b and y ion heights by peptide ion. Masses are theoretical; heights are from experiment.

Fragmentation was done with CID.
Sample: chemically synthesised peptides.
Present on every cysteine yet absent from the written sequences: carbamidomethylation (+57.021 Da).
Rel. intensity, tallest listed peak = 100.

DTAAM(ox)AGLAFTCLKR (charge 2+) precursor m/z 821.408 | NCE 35
288.119 4 "b3"
359.156 8 "b4"
416.298 4 "y3"
506.192 12 "b5"
568.816 8 "y10 2+"
576.329 20 "y4"
577.229 12 "b6"
634.250 8 "b7"
642.334 24 "y11 2+"
677.376 60 "y5"
713.371 36 "y13 2+"
747.334 16 "b8"
763.895 68 "y14 2+"
824.445 12 "y6"
895.482 100 "y7"
965.440 8 "b10"
1008.566 28 "y8"
1065.587 92 "y9"
1066.487 40 "b11"
1136.625 68 "y10"
1283.660 16 "y11"
1339.602 8 "b13"
1354.697 4 "y12"
1467.697 8 "b14"

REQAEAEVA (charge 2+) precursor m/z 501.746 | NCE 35
189.123 4 "y2"
318.166 1 "y3"
389.203 1 "y4"
407.688 7 "b7 2+"
457.222 100 "b8 2+"
614.289 2 "b5"
685.326 3 "b6"
814.369 15 "b7"

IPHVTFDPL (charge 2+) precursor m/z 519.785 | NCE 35
229.155 57 "y2"
344.182 12 "y3"
348.203 2 "b3"
405.711 3 "b7 2+"
447.271 7 "b4"
454.237 23 "b8 2+"
463.243 2 "y8 2+"
491.250 4 "y4"
548.319 4 "b5"
592.298 5 "y5"
691.366 2 "y6"
695.388 15 "b6"
810.414 100 "b7"
907.467 7 "b8"
925.478 2 "y8"

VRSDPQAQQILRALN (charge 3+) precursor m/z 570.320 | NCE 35
377.696 1 "b7 2+"
441.725 3 "b8 2+"
473.283 3 "y4"
505.754 3 "b9 2+"
586.367 5 "y5"
618.838 3 "b11 2+"
626.362 1 "y11 2+"
696.889 5 "b12 2+"
699.451 2 "y6"
732.408 14 "b13 2+"
788.950 100 "b14 2+"
827.510 1 "y7"

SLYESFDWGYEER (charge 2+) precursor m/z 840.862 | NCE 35
304.162 10 "y2"
364.187 8 "b3"
433.204 21 "y3"
493.229 11 "b4"
580.261 12 "b5"
594.751 2 "y9 2+"
596.267 22 "y4"
653.289 100 "y5"
659.273 2 "y10 2+"
727.330 10 "b6"
740.804 96 "y11 2+"
797.346 2 "y12 2+"
954.395 65 "y7"
1028.436 32 "b8"
1085.457 13 "b9"
1101.464 41 "y8"
1188.496 59 "y9"
1248.521 15 "b10"
1317.538 26 "y10"
1377.563 5 "b11"
1480.602 7 "y11"
1506.606 5 "b12"

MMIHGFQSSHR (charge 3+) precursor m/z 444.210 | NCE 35
175.119 3 "y1"
200.109 1 "y3 2+"
243.625 3 "y4 2+"
263.088 13 "b2"
307.654 2 "y5 2+"
312.178 5 "y2"
359.164 2 "b6 2+"
376.172 5 "b3"
381.188 2 "y6 2+"
399.210 12 "y3"
409.699 12 "y7 2+"
423.193 9 "b7 2+"
478.228 45 "y8 2+"
486.242 28 "y4"
513.231 4 "b4"
534.770 67 "y9 2+"
570.253 2 "b5"
578.755 2 "b10 2+"
600.291 100 "y10 2+"
614.300 5 "y5"
717.321 4 "b6"
818.390 7 "y7"
845.380 2 "b7"

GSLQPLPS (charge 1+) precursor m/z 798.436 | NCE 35
386.203 2 "b4"
413.239 40 "y4"
483.256 2 "b5"
541.298 3 "y5"
596.340 100 "b6"
654.382 2 "y6"
693.393 3 "b7"

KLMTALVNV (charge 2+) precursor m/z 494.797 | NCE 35
232.129 47 "y2"
242.186 2 "b2"
331.198 25 "y3"
373.227 12 "b3"
379.236 12 "b7 2+"
436.257 55 "b8 2+"
444.282 19 "y4"
474.274 7 "b4"
515.319 3 "y5"
545.312 20 "b5"
616.366 11 "y6"
658.396 40 "b6"
747.407 3 "y7"
757.464 100 "b7"
871.507 30 "b8"

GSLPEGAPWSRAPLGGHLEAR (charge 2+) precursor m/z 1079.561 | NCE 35
355.198 2 "b4"
488.283 3 "y4"
510.783 1 "y10 2+"
588.833 1 "y11 2+"
612.299 3 "b7"
625.342 5 "y5"
632.349 2 "y12 2+"
653.831 4 "b13 2+"
682.363 3 "y6"
725.389 2 "y13 2+"
738.883 1 "b15 2+"
739.385 5 "y7"
767.394 2 "b16 2+"
773.916 10 "y14 2+"
809.434 4 "y15 2+"
835.924 8 "b17 2+"
837.945 100 "y16 2+"
852.469 5 "y8"
892.466 6 "b18 2+"
902.466 3 "y17 2+"
949.521 34 "y9"
950.992 27 "y18 2+"
956.987 7 "b19 2+"
982.463 1 "b10"
992.505 8 "b20 2+"
1007.534 10 "y19 2+"
1020.559 34 "y10"
1051.051 15 "y20 2+"
1138.564 15 "b11"
1176.660 1 "y11"
1209.601 11 "b12"
1263.692 2 "y12"
1306.654 3 "b13"
1419.738 5 "b14"
1476.759 6 "b15"
1533.781 9 "b16"
1546.824 2 "y14"
1670.840 4 "b17"
1674.882 1 "y16"
1783.924 3 "b18"
1912.966 41 "b19"
1984.004 18 "b20"

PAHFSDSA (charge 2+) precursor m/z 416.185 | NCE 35
169.097 2 "b2"
177.087 22 "y2"
270.632 1 "b5 2+"
292.114 4 "y3"
306.156 16 "b3"
328.145 21 "b6 2+"
371.661 100 "b7 2+"
379.146 12 "y4"
453.224 24 "b4"
526.214 10 "y5"
540.257 11 "b5"
655.283 34 "b6"
742.315 24 "b7"

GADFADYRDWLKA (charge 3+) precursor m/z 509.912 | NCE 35
244.093 3 "b3"
391.161 2 "b4"
394.724 1 "y6 2+"
462.198 2 "b5"
476.256 11 "y7 2+"
533.769 7 "y8 2+"
569.288 15 "y9 2+"
577.225 2 "b6"
642.822 16 "y10 2+"
655.794 1 "b11 2+"
700.336 100 "y11 2+"

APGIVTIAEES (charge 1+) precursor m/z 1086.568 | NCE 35
339.203 5 "b4"
435.172 1 "y4"
438.271 9 "b5"
539.319 8 "b6"
649.304 6 "y6"
652.403 38 "b7"
723.440 13 "b8"
748.372 3 "y7"
852.483 45 "b9"
918.478 4 "y9"
981.525 100 "b10"
1015.531 3 "y10"